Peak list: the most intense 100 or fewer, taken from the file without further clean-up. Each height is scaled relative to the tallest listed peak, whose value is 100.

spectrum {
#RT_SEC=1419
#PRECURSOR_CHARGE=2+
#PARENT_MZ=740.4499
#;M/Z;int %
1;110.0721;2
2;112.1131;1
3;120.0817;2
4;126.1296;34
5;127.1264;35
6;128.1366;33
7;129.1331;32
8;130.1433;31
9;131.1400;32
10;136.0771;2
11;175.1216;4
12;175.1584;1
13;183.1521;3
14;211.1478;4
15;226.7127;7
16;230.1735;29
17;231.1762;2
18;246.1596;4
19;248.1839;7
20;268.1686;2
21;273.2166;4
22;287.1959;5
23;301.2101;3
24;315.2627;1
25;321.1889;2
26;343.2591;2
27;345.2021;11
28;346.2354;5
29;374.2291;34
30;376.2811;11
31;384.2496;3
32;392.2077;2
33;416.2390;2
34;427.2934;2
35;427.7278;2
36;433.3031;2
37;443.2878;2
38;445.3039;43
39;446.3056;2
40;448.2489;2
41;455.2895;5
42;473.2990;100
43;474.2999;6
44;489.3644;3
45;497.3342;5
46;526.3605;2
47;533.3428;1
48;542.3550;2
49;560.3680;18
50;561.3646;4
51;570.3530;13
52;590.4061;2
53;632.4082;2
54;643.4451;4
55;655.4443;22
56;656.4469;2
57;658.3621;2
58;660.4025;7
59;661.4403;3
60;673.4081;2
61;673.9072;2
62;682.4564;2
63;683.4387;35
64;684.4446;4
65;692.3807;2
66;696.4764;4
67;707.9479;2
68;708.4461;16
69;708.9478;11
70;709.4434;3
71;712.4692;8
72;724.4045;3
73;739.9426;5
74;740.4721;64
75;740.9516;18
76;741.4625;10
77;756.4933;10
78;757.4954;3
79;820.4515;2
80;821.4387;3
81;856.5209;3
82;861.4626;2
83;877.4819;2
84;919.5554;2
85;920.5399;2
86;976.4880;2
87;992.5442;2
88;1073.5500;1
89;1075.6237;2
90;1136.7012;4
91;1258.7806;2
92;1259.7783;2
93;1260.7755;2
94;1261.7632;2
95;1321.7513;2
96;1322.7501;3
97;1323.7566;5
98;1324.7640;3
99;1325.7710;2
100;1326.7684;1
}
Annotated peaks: 376.2811 y1, 560.3680 y3, 756.4933 y5, 919.5554 y6, 301.2101 b1, 448.2489 b2, 724.4045 b4, 445.3039 y2-H2O, 542.3550 y3-H2O, 384.2496 b2-CH4SO, 497.3342 b3-CH4SO, 660.4025 b4-CH4SO, 856.5209 b6-CH4SO, 273.2166 a1, 533.3428 a3, 708.4461 precursor-CH4SO++, 136.0771 imm Y, 230.1735 tag ion, 126.1296 tag reporter, 127.1264 tag reporter, 128.1366 tag reporter, 129.1331 tag reporter, 130.1433 tag reporter, 131.1400 tag reporter, 231.1762 tag ion iso1, 446.3056 y2-H2O iso1, 561.3646 y3 iso1, 708.9478 precursor-CH4SO++ iso1, 709.4434 precursor-CH4SO++ iso2, 757.4954 y5 iso1
Possible sequences:
1. [TMT6plex]-AM[Oxidation]LYPVPSK[TMT6plex] (almost certain)
Modifications: a TMT 6/10/11-plex tag on the N-terminus, oxidation on M2 and a TMT 6/10/11-plex tag on K9; Molecular formula: C63[13C]8H116N12[15N]2O17S; Monoisotopic mass: 1478.8573 Da; Explained intensity: 45%; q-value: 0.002; Precursor neutral mass: 1478.885 Da

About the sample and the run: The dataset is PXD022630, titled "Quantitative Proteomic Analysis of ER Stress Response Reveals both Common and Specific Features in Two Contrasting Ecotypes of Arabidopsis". In terms of species, the sample is from Arabidopsis thaliana. The sample: material: whole seedlings. Digestion of the proteins employed trypsin. Instrument: Q Exactive (fragmentation by HCD).